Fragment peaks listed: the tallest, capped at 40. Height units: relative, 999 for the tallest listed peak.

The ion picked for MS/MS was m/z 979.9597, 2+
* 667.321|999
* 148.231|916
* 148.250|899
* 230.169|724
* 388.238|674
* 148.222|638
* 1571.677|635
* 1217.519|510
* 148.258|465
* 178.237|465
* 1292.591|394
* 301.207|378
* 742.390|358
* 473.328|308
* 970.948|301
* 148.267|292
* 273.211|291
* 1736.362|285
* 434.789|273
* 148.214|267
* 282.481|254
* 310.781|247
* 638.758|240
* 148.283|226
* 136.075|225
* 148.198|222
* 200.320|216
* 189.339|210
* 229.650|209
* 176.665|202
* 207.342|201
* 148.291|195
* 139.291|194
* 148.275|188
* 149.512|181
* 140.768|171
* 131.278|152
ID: [+229.1629]-ASPEQSYQGDMYPTR
Estimated probability: 90%
Molecular formula: C81[13C]4H128N21[15N]O29S
Error: +0.3 ppm
Cleavages seen: 4 of 14
Taxon: Felis catus
Neutral mass: 1957.905 Da
Order taken from the database: P3-Q5, S6-D10, M11-R15
Peak labels:
m/z 136.075: immonium Y
m/z 230.169: whole tag
m/z 273.211: a1
m/z 301.207: b1
m/z 388.238: b2
m/z 667.321: y5
m/z 742.390: b5
m/z 970.948: precursor-H2O^2+
m/z 1217.519: y10
m/z 1292.591: b10
m/z 1571.677: y13

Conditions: Organism(s): Felis catus. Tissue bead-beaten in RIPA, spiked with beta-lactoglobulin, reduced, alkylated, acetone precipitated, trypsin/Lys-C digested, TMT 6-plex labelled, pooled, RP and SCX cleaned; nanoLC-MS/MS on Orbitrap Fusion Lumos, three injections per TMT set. Recorded for this sample: material: kidney cortex. The peptides result from digestion with trypsin. MS/MS acquired on Orbitrap Fusion Lumos.